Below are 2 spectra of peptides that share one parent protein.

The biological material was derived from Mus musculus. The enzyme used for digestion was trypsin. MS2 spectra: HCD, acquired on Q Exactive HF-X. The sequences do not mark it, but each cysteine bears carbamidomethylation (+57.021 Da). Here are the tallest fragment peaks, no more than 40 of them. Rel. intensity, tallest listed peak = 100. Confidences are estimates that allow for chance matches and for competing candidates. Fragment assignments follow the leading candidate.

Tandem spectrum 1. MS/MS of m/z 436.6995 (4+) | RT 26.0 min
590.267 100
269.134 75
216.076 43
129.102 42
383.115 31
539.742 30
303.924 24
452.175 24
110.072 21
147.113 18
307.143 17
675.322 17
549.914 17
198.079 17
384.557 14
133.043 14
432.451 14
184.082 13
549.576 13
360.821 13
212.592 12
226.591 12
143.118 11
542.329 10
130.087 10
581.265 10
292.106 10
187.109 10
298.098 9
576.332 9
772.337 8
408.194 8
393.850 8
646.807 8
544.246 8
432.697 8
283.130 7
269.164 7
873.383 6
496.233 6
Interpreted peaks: y1 +K = 147.11, y2 +C = 307.14, y3 +T = 408.19, y8++ = 539.74, y9++ +T = 590.27, y9+++ = 393.85, y10++ +I = 646.81, y11++ +G = 675.32, y12+++ +H = 496.23, y13+++ +C = 549.58, b3++ +PCH = 198.08, b4 +G = 452.18, b4++ = 226.59, b5++ +I = 283.13, y1-H2O = 129.10, y1-NH3 = 130.09, y9-H2O++ = 581.27, internal CH = 298.10, H immonium = 110.07, C(cam) immonium = 133.04, y13+++ isotope = 549.91
Top candidate: PCHGITCRPQETCK
ID confidence: very strong

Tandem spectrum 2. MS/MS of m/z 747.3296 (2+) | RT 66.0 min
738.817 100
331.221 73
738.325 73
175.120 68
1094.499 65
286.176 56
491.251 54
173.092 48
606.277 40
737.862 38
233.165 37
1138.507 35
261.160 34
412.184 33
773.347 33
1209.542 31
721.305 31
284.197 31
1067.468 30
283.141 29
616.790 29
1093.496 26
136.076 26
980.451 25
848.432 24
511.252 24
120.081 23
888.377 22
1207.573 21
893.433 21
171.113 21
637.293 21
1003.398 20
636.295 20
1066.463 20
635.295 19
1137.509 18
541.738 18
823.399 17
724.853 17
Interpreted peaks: y1 +R = 175.12, y3 +RC = 491.25, y4 +D = 606.28, y5 +D = 721.31, y8++ +VFD = 541.74, b3 +PGQ = 283.14, b4 +E = 412.18, b5 +V = 511.25, b7 +FD = 773.35, b8 +D = 888.38, b9 +D = 1003.40, parent-H2O++ = 738.33, parent-NH3++ = 738.82, F immonium = 120.08
Top candidate: PGQEVFDDDRCR
ID confidence: very strong

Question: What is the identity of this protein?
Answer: Mucin-2 (Fcgbp, E9Q9C6).